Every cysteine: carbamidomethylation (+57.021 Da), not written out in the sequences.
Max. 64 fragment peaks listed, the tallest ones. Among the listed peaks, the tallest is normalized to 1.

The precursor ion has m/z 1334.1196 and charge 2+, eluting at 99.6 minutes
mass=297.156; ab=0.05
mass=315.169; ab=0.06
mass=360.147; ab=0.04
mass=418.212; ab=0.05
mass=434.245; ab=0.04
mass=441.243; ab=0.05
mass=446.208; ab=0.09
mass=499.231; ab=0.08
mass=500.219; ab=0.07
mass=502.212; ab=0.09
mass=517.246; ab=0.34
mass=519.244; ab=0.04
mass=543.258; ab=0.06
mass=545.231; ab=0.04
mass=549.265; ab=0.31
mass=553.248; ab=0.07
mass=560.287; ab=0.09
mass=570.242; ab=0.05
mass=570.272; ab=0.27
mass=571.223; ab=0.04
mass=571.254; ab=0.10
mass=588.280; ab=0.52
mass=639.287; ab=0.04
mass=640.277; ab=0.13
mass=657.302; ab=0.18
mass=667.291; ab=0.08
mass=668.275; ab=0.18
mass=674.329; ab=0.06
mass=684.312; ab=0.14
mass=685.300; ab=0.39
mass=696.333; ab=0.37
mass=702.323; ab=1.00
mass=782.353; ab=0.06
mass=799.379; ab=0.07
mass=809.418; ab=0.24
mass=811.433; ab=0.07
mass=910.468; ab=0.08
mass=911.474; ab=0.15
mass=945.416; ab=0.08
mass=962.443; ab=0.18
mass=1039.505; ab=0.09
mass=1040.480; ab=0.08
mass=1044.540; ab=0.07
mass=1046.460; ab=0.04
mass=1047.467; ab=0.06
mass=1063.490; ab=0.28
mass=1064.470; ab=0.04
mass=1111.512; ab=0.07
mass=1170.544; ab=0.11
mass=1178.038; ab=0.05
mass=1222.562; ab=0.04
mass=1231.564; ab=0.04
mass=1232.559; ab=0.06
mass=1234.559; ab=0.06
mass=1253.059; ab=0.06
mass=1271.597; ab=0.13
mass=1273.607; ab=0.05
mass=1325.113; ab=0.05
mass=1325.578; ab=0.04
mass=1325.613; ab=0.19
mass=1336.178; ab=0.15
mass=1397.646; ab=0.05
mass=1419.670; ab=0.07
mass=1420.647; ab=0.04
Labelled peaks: 434.245 is y3; 549.265 is y4; 696.333 is y5; 809.418 is y6; 910.468 is y7; 1039.505 is y8; 1170.544 is y9; 1271.597 is y10; 1040.480 is y16++; 1111.512 is y18++; 315.169 is b3; 446.208 is b4; 517.246 is b5; 588.280 is b6; 702.323 is b7; 799.379 is b8; 962.443 is b9; 1063.490 is b10; 297.156 is b3-H2O; 499.231 is b5-H2O; 500.219 is b5-NH3; 570.272 is b6-H2O; 571.254 is b6-NH3; 684.312 is b7-H2O; 685.300 is b7-NH3; 782.353 is b8-NH3; 945.416 is b9-NH3; 1046.460 is b10-NH3; 1231.564 is b11-H2O; 1232.559 is b11-NH3; 418.212 is a4; 560.287 is a6; 674.329 is a7; 1325.113 is prec-H2O++; 1325.613 is prec-NH3++
Ranked matches:
#1 SLNMAANPYTWFTMETLFDTWK [0.99]
Mods: none
Elemental formula: C124H175N27O35S2
Share of listed intensity explained: 74%
Precursor neutral mass: 2666.225 Da
Order taken from the database: S1-N3, W11-F12, T20-K22

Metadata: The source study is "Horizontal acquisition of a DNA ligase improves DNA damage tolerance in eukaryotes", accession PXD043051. Species of origin: Adineta vaga. Soluble protein extraction by Dounce lysis, dialysis, FASP tryptic digestion, nanoUHPLC (C18 25 cm) on timsTOF Pro (Bruker) nanoLC-MS/MS. Digestion enzyme: trypsin. Instrument: timsTOF Pro.